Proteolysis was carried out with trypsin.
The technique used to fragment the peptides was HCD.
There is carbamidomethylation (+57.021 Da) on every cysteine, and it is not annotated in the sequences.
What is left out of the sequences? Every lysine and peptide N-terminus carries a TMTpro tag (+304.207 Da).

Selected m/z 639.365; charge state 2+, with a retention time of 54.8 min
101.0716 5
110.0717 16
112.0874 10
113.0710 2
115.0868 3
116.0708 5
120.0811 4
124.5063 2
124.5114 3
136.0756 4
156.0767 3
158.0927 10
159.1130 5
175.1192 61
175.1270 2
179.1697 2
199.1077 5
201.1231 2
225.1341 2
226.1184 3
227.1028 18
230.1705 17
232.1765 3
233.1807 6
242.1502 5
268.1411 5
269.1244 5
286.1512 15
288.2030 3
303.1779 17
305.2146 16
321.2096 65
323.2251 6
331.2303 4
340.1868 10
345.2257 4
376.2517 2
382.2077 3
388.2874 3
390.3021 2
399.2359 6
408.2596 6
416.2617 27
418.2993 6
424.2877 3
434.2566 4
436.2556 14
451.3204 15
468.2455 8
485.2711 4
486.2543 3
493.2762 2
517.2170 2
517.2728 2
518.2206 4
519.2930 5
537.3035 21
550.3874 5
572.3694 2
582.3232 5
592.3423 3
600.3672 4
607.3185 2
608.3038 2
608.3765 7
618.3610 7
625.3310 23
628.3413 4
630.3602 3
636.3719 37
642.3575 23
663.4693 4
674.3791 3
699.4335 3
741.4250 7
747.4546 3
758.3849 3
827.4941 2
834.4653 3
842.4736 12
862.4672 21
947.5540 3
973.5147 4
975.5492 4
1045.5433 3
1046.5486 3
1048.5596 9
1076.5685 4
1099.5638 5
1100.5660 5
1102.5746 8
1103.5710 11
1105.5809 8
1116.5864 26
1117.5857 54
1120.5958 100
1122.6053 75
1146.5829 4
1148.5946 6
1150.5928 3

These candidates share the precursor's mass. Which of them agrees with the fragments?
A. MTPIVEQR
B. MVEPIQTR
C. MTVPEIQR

Result: C, MTVPEIQR. b and y ions that find a matching peak: 7 for A, 3 for B and 11 for C.

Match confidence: 99%
Fragment matches: 175.12 (y1), 636.37 (b3), 416.26 (y3), 625.33 (y5-NH3), 642.36 (y5), 862.47 (b5), 537.30 (b2), 303.18 (y2), 305.21 (intact tag), 286.15 (y2-NH3), 436.26 (b1), 842.47 (y7), 112.09 (imm(R-NH3)), 158.09 (y1-NH3), 340.19 (int PEI), 468.25 (int PEIQ), 618.36 (b3-H2O), 608.38 (a3), 741.43 (y6), 399.24 (y3-NH3), 408.26 (a1), 101.07 (imm(Q)), 519.29 (b2-H2O), 975.55 (b6), 630.36 (prec-H2O++), 947.55 (a6)